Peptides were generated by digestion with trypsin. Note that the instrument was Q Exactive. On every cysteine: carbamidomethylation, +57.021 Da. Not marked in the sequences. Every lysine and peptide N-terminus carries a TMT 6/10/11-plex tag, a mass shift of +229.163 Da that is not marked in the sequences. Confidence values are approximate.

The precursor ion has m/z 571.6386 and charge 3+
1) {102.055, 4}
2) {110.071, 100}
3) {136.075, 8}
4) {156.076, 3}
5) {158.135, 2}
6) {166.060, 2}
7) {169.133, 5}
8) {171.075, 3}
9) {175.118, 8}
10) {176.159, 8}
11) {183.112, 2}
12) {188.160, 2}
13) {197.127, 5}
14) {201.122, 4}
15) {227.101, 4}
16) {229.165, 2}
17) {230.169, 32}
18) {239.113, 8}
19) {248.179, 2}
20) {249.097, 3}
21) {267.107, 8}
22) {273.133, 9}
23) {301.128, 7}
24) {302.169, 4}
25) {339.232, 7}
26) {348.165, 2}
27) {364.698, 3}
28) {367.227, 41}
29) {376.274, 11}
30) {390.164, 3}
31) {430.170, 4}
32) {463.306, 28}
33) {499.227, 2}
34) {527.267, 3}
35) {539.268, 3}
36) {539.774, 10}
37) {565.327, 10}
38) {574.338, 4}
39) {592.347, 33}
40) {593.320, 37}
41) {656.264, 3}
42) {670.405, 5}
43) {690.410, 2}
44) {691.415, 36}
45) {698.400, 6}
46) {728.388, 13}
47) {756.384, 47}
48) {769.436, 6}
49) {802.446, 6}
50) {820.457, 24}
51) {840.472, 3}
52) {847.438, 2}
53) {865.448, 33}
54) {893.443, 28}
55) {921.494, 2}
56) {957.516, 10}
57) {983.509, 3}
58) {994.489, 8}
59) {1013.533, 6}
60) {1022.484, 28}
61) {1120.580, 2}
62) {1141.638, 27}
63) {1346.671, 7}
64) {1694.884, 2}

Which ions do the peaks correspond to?
Imm-E 102.055 | Imm-H 110.071 | Imm-Y 136.075 | int(PE) 227.101 | whole tag 230.169 | int(HE-CO) 239.113 | int(HE-H2O) 249.097 | int(HE) 267.107 | int(YH-CO) 273.133 | int(YH) 301.128 | a1 339.232 | b1 367.227 | y1 376.274 | int(PEY) 390.164 | int(EYH) 430.170 | y2 463.306 | a3 565.327 | y3-H2O 574.338 | y3 592.347 | b3 593.320 | int(PEYHE) 656.264 | y4 691.415 | a4 728.388 | b4 756.384 | y5-H2O 802.446 | y5 820.457 | a5 865.448 | b5 893.443 | y6 957.516 | a6 994.489 | b6 1022.484 | y7 1120.580 | y9 1346.671

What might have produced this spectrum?
1) HPEYHEVESK (99%)

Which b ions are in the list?
b1, b3, b4, b5 and b6.

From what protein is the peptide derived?
Uncharacterized protein (NEMVEDRAFT_v1g12086, A7SKL3), residues 232 to 241; number of other genes with the same peptide: 1.

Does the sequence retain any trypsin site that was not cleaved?
Zero missed sites.